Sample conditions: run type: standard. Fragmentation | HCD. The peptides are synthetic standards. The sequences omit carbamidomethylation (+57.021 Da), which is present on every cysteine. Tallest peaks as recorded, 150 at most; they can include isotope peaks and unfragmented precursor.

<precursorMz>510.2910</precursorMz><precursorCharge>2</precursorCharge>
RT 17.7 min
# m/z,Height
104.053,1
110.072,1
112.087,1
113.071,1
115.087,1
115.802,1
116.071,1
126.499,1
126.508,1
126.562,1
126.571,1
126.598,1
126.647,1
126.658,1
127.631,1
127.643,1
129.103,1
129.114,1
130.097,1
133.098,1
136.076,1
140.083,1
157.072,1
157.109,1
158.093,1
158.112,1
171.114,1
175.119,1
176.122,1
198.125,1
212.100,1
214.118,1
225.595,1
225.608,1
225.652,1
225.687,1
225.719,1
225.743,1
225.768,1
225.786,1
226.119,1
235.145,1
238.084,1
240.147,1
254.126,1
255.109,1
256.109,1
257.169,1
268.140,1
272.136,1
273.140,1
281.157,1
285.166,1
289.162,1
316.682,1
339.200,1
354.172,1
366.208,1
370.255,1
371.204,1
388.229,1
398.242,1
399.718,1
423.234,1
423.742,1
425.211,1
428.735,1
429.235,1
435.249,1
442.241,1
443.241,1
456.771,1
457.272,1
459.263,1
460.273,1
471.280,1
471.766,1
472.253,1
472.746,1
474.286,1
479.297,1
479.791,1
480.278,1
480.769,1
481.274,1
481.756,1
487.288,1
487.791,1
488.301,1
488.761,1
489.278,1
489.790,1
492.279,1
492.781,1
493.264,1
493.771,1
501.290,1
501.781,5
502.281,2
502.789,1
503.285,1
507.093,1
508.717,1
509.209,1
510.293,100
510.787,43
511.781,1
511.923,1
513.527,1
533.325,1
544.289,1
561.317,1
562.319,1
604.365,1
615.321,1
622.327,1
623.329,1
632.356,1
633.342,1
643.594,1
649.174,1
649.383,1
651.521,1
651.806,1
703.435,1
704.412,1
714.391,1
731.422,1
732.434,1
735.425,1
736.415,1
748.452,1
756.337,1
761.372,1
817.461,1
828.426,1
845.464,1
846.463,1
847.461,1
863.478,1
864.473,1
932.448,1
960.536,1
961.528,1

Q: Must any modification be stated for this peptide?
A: No, there is none to report.

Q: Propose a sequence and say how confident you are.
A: RQLYAVNR 0.99

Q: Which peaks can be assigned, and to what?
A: parent++ = 510.293, parent-NH3++ = 501.781, parent-NH3++ isotope = 502.281, y1 = 175.119, y1-H2O = 157.109, y7 = 863.478, parent-H2O++ = 501.290, b7 = 845.464, y2-NH3 = 272.136, b6 = 731.422, b5 = 632.356, b7 isotope = 846.463, y7 isotope = 864.473, y6 = 735.425, b4 = 561.317, imm. R-NH3 = 112.087, y1-NH3 = 158.093, y5 = 622.327, b2 = 285.166, y4 = 459.263, y3-NH3 = 371.204, y2 = 289.162, b7++ = 423.234, y4-NH3 = 442.241, b2-NH3 = 268.140, b5++ = 316.682, y1 isotope = 176.122, b7-NH3 = 828.426, b5-NH3 = 615.321, y2-NH3 isotope = 273.140, y5 isotope = 623.329, imm. Y = 136.076, y3 = 388.229, b6-NH3 = 714.391, a1 = 129.114, b4 isotope = 562.319, b7 2nd isotope = 847.461, a4 = 533.325, b4-NH3 = 544.289, int. VN = 214.118, a2 = 257.169, a3 = 370.255, y4-NH3 isotope = 443.241, y1-H2O isotope = 158.112, b6++ = 366.208, int. AV = 171.114, b4++ = 281.157